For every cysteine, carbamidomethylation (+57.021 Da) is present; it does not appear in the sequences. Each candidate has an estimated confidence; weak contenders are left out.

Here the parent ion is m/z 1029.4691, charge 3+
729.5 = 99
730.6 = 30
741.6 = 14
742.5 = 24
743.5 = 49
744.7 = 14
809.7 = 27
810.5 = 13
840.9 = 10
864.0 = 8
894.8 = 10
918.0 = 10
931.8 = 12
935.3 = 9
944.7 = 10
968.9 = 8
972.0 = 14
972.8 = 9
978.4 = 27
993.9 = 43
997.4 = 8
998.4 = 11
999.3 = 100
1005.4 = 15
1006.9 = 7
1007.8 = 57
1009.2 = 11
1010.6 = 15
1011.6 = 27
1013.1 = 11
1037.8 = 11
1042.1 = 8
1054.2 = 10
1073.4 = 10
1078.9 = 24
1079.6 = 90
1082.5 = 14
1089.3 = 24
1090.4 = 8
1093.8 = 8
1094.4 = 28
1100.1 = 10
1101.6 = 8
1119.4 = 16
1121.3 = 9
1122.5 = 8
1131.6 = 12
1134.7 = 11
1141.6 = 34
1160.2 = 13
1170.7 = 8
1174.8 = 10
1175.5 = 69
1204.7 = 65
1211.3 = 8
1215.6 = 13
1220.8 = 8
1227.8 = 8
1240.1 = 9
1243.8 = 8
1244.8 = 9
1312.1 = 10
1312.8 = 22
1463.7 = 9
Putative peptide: GLP(ox)GPP(ox)GAP(ox)GPQGFQGP(ox)PGEPGEP(ox)GGSGP(ox)MGPR 5% / GLP(ox)GP(ox)PGAP(ox)GPQGFQGPPGEP(ox)GEP(ox)GGSGP(ox)MGPR 5% / GLP(ox)GP(ox)PGAP(ox)GPQGFQGPP(ox)GEPGEP(ox)GGSGP(ox)MGPR 5% / GLP(ox)GP(ox)PGAP(ox)GPQGFQGP(ox)P(ox)GEPGEP(ox)GGSGPMGPR 5% / none of these 80%
Fragment ions under the best match: 1073.4 y11, 840.9 y18^2, 978.4 y20^2, 1006.9 y21^2, 1204.7 y25^2, 1240.1 y26^2, 1131.6 b13, 1463.7 b16, 1007.8 b22^2, 1119.4 y23^2 or b24-H2O^2

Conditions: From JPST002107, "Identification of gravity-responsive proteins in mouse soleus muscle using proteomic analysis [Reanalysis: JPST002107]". The sample was prepared from Mus musculus. The sample: strain: C57BL/6J; material: soleus muscle; treatment: hypergravity. Protein cleavage by trypsin. MS instrument: LTQ Orbitrap Elite. Fragments were measured at unit resolution, so match them within 0.5 m/z.